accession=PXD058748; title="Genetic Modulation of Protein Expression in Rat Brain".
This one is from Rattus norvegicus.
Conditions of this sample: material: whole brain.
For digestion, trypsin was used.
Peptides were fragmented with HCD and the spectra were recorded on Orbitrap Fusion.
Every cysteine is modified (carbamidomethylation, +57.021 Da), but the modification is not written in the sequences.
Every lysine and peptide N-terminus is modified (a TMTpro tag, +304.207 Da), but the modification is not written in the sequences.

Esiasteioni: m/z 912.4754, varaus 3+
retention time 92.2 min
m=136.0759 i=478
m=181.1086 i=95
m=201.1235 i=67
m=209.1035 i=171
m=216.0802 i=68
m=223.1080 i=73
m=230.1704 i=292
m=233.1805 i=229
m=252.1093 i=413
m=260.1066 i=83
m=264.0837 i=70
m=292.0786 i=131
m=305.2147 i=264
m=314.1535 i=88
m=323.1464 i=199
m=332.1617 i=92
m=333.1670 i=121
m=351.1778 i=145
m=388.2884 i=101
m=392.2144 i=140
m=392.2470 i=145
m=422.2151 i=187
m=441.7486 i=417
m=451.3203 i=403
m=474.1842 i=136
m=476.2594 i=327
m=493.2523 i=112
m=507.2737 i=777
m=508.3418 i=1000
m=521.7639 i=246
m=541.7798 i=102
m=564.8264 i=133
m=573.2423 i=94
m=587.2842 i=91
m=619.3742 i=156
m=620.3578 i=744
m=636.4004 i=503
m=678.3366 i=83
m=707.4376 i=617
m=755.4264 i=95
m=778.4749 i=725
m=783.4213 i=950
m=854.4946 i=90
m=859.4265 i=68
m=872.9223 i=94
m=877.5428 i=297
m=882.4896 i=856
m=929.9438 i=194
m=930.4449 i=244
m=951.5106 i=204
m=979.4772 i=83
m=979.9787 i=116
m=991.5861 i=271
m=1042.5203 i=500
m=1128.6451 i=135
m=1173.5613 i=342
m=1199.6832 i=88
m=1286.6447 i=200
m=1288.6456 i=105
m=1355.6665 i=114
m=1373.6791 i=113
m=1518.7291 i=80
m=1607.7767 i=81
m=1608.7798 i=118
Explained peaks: 451.3203 = y1 | 508.3418 = y2 | 636.4004 = y3 | 707.4376 = y4 | 778.4749 = y5 | 877.5428 = y6 | 991.5861 = y7 | 1128.6451 = y8 | 564.8264 = y8 2+ | 1199.6832 = y9 | 392.2470 = b1 | 507.2737 = b2 | 620.3578 = b3 | 783.4213 = b4 | 882.4896 = b5 | 1042.5203 = b6 | 1173.5613 = b7 | 1286.6447 = b8 | 1373.6791 = b9 | 1607.7767 = b11 | 872.9223 = b12 2+ | 929.9438 = b13 2+ | 979.4772 = b14 2+ | 619.3742 = y3-NH3 | 1355.6665 = b9-H2O | 1518.7291 = b10-H2O | 755.4264 = a4 | 854.4946 = a5 | 181.1086 = internal AH-CO | 201.1235 = internal IS | 209.1035 = internal AH | 252.1093 = internal HN | 260.1066 = internal VC | 264.0837 = internal CM-CO | 292.0786 = internal CM | 314.1535 = internal MIS-H2O | 323.1464 = internal AHN | 332.1617 = internal MIS | 351.1778 = internal HNV | 422.2151 = internal AHNV | 136.0759 = Imm-Y | 305.2147 = intact tag | 930.4449 = b13 2+ isotope | 979.9787 = b14 2+ isotope | 1608.7798 = b11 isotope
Proposed peptides: {"SDIYVCMISYAHNVAAQGK": 0.99}
Monoisotopic mass: 2734.4068 Da
Matched intensity: 81%
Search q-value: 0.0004
Protein: Rab GDP dissociation inhibitor alpha (Gdi1, P50398)
Residues: 330-348
Stretches of unproven order: none